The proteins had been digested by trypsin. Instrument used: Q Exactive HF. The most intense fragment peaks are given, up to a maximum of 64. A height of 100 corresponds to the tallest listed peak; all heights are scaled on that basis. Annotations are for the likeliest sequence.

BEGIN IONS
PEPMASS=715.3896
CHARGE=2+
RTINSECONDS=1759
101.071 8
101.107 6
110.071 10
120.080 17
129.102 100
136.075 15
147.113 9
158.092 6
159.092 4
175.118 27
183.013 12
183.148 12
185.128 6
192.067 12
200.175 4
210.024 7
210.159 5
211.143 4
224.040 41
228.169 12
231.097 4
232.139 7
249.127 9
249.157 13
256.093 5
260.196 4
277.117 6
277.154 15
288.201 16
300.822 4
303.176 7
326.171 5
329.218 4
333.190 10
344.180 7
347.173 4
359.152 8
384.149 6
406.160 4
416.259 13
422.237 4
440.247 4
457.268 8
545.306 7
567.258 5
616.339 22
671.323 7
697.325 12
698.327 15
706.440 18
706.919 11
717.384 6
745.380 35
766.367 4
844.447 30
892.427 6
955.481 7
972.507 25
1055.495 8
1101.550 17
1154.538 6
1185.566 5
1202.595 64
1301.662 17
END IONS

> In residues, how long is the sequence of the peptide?
It contains 13 residues.

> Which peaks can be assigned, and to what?
Q immonium at 101.071; a1 at 101.107; y1-NH3 at 158.092; y1 at 175.118; LA internal at 185.128; a2 at 200.175; b2-H2O at 210.159; b2-NH3 at 211.143; b2 at 228.169; TE internal at 231.097; y2 at 232.139; y3 at 303.176; b3 at 329.218; TEQ internal at 359.152; y4 at 416.259; b4-H2O at 440.247; y5 at 545.306; y6 at 616.339; y7 at 745.380; y8 at 844.447; y9-NH3 at 955.481; y9 at 972.507; y10 at 1101.550; y11-NH3 at 1185.566; y11 at 1202.595; y12 at 1301.662

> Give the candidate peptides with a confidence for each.
KVTEQVEAELAGR
Confidence in the match: probable
Other contenders: none found

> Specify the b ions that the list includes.
b2 and b3.

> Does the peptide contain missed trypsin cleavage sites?
The chain stayed uncut after K1, which makes 1.